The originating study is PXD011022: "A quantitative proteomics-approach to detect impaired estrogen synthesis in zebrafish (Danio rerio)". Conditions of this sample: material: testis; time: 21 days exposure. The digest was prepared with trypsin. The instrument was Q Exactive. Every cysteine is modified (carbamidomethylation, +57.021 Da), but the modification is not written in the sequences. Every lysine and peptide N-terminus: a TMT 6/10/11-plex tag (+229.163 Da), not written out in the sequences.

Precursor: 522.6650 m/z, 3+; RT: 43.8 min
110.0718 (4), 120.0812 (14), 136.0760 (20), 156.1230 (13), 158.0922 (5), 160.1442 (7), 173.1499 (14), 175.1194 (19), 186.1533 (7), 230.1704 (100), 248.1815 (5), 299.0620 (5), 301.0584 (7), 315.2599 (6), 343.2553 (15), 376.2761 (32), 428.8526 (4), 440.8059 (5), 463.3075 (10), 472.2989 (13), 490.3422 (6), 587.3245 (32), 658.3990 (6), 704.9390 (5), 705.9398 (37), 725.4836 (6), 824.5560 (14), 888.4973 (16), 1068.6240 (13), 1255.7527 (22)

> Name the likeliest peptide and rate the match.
{"IEDVFKK": 0.98}

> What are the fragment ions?
imm F 120.08
intact tag 230.17
a1+ 315.26
b1+ 343.26
y1+ 376.28
y3++ 440.81
b2+ 472.30
y4++ 490.34
b3+ 587.32

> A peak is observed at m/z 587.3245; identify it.
m/z 587.3245 is identified as b3+, representing the first 3 residues (IED), charge 1+.